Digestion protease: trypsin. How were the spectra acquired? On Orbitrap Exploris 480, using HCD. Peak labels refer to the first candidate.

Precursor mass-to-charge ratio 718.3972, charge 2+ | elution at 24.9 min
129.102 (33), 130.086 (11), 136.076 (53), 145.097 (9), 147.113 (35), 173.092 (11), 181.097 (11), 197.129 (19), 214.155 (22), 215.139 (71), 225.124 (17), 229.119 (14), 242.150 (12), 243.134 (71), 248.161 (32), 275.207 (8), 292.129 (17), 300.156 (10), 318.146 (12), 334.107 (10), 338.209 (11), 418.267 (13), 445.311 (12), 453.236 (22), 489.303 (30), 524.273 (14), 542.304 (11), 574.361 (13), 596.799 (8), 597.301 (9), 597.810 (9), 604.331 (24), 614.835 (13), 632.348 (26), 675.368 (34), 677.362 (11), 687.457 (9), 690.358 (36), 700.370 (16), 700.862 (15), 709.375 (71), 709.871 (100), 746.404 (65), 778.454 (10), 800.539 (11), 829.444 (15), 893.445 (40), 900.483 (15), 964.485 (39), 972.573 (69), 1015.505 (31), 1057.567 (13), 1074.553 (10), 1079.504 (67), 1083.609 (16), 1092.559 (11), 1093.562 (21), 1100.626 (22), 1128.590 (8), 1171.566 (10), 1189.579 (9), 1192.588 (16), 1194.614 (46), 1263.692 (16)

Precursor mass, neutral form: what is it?
It comes to 1434.780 Da, via (m/z − 1.00728) × 2.

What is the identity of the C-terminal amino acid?
K = lysine.

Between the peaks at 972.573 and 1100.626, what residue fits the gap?
Observed 128.053, residue mass 128.059, matched to glutamine (Q).

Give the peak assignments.
y1: 147.113
y2: 275.207
y4: 445.311
y5: 574.361
y9: 972.573
y10: 1100.626
y11: 1263.692
y11²⁺: 632.348
b2: 173.092
y1-H2O: 129.102
y1-NH3: 130.086
y10-NH3: 1083.609
y10-NH3²⁺: 542.304
b3-H2O: 318.146
a2: 145.097
p-NH3²⁺: 709.871
internal-IEG: 300.156
immonium Y: 136.076

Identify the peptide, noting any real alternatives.
ATYQGDIIEGLKK
How sure: confident

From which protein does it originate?
UspA domain-containing protein (Celly_1213, F0RG75, Cellulophaga lytica), residues 80 to 92.

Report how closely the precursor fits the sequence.
Calculation gives m/z 718.3932, hence an error of +5.6 ppm.

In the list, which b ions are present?
b2.